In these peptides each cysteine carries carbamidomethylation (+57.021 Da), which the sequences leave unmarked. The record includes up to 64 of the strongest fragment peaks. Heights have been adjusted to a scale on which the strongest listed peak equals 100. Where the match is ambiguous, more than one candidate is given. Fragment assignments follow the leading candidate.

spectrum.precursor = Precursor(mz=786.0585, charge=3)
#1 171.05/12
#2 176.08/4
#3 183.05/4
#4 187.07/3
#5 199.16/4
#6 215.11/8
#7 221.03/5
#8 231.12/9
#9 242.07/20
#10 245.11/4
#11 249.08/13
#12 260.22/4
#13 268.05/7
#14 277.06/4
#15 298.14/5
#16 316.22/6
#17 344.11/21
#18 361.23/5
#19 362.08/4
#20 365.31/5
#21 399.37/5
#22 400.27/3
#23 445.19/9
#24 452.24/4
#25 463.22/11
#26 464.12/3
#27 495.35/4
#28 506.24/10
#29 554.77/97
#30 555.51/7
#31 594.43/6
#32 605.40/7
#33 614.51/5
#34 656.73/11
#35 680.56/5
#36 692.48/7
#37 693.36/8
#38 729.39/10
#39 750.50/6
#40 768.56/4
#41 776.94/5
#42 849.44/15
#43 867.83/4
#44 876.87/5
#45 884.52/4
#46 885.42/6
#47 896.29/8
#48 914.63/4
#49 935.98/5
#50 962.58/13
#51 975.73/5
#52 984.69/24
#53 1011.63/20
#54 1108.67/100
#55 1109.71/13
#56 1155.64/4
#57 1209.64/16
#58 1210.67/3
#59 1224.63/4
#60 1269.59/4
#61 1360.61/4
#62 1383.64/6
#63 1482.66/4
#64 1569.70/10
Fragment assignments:
984.69 → y17^2
242.07 → b3
171.05 → b2
656.73 → y17^3
729.39 → y19^3
1569.70 → y13
896.29 → y7
268.05 → y2
692.48 → y11^2
1383.64 → y11
885.42 → y15^2
365.31 → y3
935.98 → y16^2
452.24 → y4
1269.59 → y10
183.05 → y3^2
1482.66 → y12
Top hit: GIAFPTSISVNNCVCHFSPLK(+8.01) 99%
PTMs: a heavy SILAC label on K21
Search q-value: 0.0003
Protein match: Proliferation-associated protein 2G4 (PA2G4, Q9UQ80)
Location: 73-93
Protein's organism: Homo sapiens
Neutral mass: 2355.154 Da
Residues the ladder does not order: G1-I2, S7-I8, N12-V14, C15-F17, L20-K21

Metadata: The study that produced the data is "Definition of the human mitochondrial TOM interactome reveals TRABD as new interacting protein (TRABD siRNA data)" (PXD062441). Sample source (organism): Homo sapiens. Conditions of this sample: strain: HEK293 Flp-In T-REx; material: whole cell lysate; medium: SILAC DMEM high glucose with 10% dialyzed FBS; time: 72 h after siRNA transfection; silac mix: TRABD siRNA versus non-targeting siRNA. Proteins were cut into peptides with trypsin. Instrument used: Orbitrap Ascend. Fragmentation used: HCD. Fragments were measured at unit resolution, so match them within 0.5 m/z.